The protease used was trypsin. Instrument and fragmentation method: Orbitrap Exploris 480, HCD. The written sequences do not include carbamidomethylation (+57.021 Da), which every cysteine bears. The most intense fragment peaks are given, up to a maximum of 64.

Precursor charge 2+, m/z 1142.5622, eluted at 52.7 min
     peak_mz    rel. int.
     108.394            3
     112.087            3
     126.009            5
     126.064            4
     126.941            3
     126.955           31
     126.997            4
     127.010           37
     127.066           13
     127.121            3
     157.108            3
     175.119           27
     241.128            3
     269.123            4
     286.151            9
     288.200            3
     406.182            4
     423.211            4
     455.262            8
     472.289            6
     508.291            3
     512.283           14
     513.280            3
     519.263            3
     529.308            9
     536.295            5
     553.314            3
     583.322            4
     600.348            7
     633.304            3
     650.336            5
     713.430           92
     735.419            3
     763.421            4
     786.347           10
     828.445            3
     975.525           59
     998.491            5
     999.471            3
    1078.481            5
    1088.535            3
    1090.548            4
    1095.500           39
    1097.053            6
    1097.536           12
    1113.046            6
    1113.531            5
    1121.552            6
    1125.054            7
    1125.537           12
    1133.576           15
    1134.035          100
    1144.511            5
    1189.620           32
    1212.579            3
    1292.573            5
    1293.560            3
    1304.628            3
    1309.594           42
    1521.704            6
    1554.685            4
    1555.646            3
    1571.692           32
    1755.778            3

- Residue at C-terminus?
  Arginine, written R.

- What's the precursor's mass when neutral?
  2283.110 Da, i.e. (m/z − 1.00728) × 2.

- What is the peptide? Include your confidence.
  REHINLGCDVDFDIAGPSIR (0.99)

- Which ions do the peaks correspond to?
  112.087 imm(R-NH3)
157.108 y1-H2O
175.119 y1
269.123 b2-NH3
286.151 b2
288.200 y2
406.182 b3-NH3
423.211 b3
455.262 y4-NH3
472.289 y4
512.283 y5-NH3
519.263 b4-NH3
529.308 y5
536.295 b4
583.322 y6-NH3
600.348 y6
633.304 b5-NH3
650.336 b5
713.430 y7
763.421 b6
786.347 b13^2
975.525 y9
1078.481 b9-NH3
1090.548 y10
1095.500 b9
1134.035 p-NH3^2
1189.620 y11
1292.573 b11-NH3
1309.594 b11
1521.704 y14
1571.692 b13

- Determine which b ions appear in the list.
  b2, b3, b4, b5, b6, b9, b11 and b13.

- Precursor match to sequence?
  Using the theoretical m/z of 1142.5606, one obtains an error of +1.4 ppm.

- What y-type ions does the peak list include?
  y1, y2, y4, y5, y6, y7, y9, y10, y11 and y14.

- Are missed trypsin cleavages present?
  No cut occurred after R1, so the count is 1.